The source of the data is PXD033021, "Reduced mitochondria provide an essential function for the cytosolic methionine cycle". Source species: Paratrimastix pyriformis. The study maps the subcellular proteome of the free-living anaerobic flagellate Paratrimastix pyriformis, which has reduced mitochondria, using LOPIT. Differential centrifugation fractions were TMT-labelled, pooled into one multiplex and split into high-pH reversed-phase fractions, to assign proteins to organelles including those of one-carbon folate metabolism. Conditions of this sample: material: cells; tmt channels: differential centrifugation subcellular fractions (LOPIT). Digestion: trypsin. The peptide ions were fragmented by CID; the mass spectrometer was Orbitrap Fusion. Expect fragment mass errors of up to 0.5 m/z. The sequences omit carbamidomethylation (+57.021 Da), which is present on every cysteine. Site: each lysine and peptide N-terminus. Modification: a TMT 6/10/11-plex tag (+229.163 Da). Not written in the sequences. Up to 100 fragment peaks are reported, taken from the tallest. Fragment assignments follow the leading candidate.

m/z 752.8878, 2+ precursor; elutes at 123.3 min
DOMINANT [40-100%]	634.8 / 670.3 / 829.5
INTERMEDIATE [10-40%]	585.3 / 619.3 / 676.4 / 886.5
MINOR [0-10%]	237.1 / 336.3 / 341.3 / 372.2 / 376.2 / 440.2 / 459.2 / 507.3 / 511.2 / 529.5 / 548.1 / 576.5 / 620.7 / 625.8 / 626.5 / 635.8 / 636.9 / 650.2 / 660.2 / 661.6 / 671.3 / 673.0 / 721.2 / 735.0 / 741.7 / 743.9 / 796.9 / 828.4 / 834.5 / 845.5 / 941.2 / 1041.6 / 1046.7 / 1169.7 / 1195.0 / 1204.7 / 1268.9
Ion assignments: y3 +VAF at 336.3 | y6 +PDQ at 676.4 | y8 +PL at 886.5 | b2 +AA at 372.2 | b3 +S at 459.2 | b4 +C at 619.3 | b6 +PL at 829.5 | b9 +PDQ at 1169.7 | b10 +V at 1268.9 | precursor-H2O(2+) at 743.9
Top hit: AASCPLPDQVAF
Match confidence: 99%
Modifications: only the fixed ones
Molecular formula: C64[13C]4H106N15[15N]O20S
Error: +1.1 ppm
Matched intensity: 36%
Source protein: Nudix hydrolase domain-containing protein (PAPYR_6204, A0ABQ8UFN4)
Protein positions: 180-191
Species: Paratrimastix pyriformis
Termini: one end was not made by the enzyme
Order taken from the database: A1-A2, P5-L6, P7-Q9, A11-F12